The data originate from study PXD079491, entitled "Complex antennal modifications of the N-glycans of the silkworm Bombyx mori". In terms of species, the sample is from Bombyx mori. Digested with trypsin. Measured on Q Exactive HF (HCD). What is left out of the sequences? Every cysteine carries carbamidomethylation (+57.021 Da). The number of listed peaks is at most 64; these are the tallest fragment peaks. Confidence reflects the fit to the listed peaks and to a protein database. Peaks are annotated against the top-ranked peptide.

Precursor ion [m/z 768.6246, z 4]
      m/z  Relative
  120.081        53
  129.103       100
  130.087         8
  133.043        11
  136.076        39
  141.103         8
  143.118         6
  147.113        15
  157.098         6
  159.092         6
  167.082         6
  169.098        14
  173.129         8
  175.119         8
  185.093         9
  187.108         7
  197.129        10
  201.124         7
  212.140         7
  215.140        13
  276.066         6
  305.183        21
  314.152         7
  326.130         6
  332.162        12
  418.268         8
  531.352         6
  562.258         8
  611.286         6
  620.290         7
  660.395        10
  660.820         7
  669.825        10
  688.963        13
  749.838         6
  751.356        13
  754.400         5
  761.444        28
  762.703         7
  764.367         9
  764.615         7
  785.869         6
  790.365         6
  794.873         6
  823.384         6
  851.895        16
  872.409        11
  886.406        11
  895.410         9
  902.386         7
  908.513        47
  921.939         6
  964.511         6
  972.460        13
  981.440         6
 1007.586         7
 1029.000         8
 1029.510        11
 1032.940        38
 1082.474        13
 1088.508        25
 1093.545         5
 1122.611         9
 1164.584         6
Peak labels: 147.113 [y1]; 305.183 [y3]; 418.268 [y4]; 531.352 [y5]; 660.395 [y6]; 761.444 [y7]; 908.513 [y8]; 1007.586 [y9]; 1122.611 [y10]; 326.130 [b3]; 562.258 [b5]; 620.290 [b12^2]; 669.825 [b13^2]; 751.356 [b14^2]; 794.873 [b15^2]; 823.384 [b16^2]; 851.895 [b17^2]; 895.410 [b18^2]; 1032.940 [b20^2]; 688.963 [b20^3]; 1082.474 [b21^2]; 129.103 [y1-H2O]; 130.087 [y1-NH3]; 201.124 [y2-NH3]; 611.286 [b12-H2O^2]; 660.820 [b13-H2O^2]; 886.406 [b18-H2O^2]; 764.367 [precursor-NH3^4]; 157.098 [int. VG]; 169.098 [int. SV-H2O]; 187.108 [int. SV]; 276.066 [int. CD]; 120.081 [imm(F)]; 133.043 [imm(C(cam))]; 136.076 [imm(Y)]; 764.615 [precursor-NH3^4 13C]
Proposed peptides: {"MGHHVGPLHEGSVYSGGSCDVFTELISAK": "99%"}
Modifications: only the fixed ones; Formula: C133H203N37O43S2; Monoisotopic mass: 3070.4277 Da; Error: +13.5 ppm; Bonds covered: 18 of 28; Precursor neutral mass: 3070.469 Da